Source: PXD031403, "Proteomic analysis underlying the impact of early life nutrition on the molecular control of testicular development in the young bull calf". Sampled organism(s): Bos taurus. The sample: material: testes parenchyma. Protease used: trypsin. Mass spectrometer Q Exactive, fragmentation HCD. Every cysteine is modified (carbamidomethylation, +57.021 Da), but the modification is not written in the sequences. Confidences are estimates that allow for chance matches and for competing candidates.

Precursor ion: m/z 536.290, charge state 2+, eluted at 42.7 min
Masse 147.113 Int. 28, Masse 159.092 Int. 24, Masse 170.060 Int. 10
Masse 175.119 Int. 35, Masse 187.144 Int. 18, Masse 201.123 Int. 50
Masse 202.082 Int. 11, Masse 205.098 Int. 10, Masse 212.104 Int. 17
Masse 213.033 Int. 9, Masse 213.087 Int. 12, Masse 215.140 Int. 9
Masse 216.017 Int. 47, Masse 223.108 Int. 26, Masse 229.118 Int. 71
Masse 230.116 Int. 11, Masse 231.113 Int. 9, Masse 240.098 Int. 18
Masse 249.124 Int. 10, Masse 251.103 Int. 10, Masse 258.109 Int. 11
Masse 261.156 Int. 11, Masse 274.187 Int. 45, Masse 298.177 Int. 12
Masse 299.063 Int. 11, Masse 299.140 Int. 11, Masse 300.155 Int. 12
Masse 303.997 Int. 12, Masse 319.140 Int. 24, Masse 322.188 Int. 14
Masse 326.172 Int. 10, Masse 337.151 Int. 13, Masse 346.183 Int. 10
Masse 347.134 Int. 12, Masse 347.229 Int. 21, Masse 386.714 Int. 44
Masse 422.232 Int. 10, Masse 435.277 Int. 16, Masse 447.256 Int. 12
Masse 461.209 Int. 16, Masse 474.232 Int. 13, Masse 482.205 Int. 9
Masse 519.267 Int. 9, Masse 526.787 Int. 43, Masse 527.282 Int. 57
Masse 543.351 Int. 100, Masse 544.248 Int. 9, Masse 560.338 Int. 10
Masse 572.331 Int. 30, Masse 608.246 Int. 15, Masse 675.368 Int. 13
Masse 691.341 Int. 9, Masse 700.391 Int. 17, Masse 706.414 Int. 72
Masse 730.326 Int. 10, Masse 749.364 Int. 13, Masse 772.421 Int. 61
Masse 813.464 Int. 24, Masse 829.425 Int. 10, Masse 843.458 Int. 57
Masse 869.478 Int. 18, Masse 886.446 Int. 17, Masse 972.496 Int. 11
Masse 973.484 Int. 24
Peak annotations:
* 147.11 = y1
* 201.12 = a2
* 229.12 = b2
* 261.16 = y3
* 300.16 = b3
* 326.17 = int(PDI)
* 386.71 = y8++
* 422.23 = y9++
* 447.26 = y5
* 527.28 = precursor-H2O++
* 560.34 = y6
* 675.37 = y7
* 772.42 = y8
* 843.46 = y9
* 972.50 = y10
Possible identities: {"VEAPDISVGGK": "99%"}
Modified residues: none | Theoretical neutral mass: 1070.5608 Da | Explained intensity: 32% | Backbone bonds with an ion: 8 of 10 | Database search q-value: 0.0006 | Protein: AHNAK nucleoprotein (AHNAK, A0A3Q1NE82) | Protein's organism: Bos taurus | Measured neutral mass: 1070.565 Da | Termini: one end was not made by the enzyme